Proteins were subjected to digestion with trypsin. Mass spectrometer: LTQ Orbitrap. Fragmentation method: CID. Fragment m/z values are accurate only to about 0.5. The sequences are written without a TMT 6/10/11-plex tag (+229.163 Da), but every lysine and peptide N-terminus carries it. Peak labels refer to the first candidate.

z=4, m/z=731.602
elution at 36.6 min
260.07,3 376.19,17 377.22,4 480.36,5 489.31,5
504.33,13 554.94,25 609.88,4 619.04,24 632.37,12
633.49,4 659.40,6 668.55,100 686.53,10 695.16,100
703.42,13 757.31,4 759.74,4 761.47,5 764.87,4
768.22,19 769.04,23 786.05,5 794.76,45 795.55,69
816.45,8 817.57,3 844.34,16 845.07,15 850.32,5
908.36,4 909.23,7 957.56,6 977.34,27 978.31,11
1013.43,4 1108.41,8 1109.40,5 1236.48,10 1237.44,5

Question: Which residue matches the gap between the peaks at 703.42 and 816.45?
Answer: The gap comes to 113.03. The residue that fits is leucine or isoleucine (L/I), residue mass 113.08.

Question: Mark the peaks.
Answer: 668.55 b10++, 695.16 y11++, 794.76 y13++, 977.34 b7, 554.94 b8++, 768.22 b12++, 376.19 y1, 844.34 y14++, 703.42 y4, 504.33 y2, 632.37 y3, 978.31 b7 isotope, 1236.48 b9, 816.45 y5, 1108.41 b8, 786.05 y13-H2O++, 1237.44 b9 isotope, 761.47 b5, 1109.40 b8 isotope, 377.22 y1 isotope, 633.49 y3 isotope, 817.57 y5 isotope

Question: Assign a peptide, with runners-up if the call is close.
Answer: DDGEDSEMQVEAPSDSSVIAQQK
Assignment confidence: 99%
Alternative assignments: none in contention